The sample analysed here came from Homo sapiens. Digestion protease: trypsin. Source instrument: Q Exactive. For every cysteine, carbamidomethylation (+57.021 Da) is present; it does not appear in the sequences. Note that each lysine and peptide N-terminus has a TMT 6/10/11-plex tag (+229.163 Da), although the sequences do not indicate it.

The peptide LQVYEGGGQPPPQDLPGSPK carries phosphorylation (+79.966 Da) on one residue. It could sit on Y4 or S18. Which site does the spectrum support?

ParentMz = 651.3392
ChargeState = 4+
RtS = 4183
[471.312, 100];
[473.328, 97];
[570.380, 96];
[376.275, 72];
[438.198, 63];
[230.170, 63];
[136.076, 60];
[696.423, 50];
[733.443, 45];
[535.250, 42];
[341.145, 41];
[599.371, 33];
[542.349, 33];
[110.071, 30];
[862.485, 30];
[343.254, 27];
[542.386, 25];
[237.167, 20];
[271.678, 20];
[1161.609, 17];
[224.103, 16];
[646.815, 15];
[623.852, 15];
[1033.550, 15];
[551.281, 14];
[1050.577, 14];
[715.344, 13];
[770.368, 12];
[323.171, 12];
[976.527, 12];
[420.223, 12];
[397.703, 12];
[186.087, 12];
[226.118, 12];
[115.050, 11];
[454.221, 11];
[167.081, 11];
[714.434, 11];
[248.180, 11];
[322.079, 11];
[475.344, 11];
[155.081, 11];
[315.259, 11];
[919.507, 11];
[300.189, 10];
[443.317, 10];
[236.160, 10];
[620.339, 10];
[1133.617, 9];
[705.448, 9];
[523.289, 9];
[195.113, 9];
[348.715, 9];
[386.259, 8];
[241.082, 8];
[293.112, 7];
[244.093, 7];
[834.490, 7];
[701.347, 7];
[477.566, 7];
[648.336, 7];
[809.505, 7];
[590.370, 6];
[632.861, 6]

The modification must be on S18, not on Y4, to fit b4 at 733.443, b5 at 862.485 and b9 at 1161.609. Modified at S18: LQVYEGGGQPPPQDLPGS[Phospho]PK.

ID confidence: very high, 99%
Matched peaks: b2 471.312, y2 473.328, b3 570.380, y1 376.275, int. PPQD 438.198, intact tag 230.170, imm. Y 136.076, y5-H3PO4 696.423, b4 733.443, int. PPPQD 535.250, int. PQD 341.145, y4-H3PO4 599.371, y3-H3PO4 542.349, b5 862.485, b1 343.254, a3 542.386, y2^2 237.167, y3-H3PO4^2 271.678, b9 1161.609, y10-H3PO4^2 623.852, b8 1033.550, int. PPQDL 551.281, int. QPP 323.171, b7 976.527, int. QPPP 420.223, y5^2 397.703, int. GQ 186.087, int. QP 226.118, int. GG 115.050, int. PGS[Phospho] 322.079, int. PG 155.081, a1 315.259, b6 919.507, y4-H3PO4^2 300.189, a2 443.317, a9 1133.617, a4 705.448, int. PP 195.113, y5-H3PO4^2 348.715, int. YE 293.112, int. QD 244.093, a5 834.490, int. PPPQDL 648.336, y6-H3PO4 809.505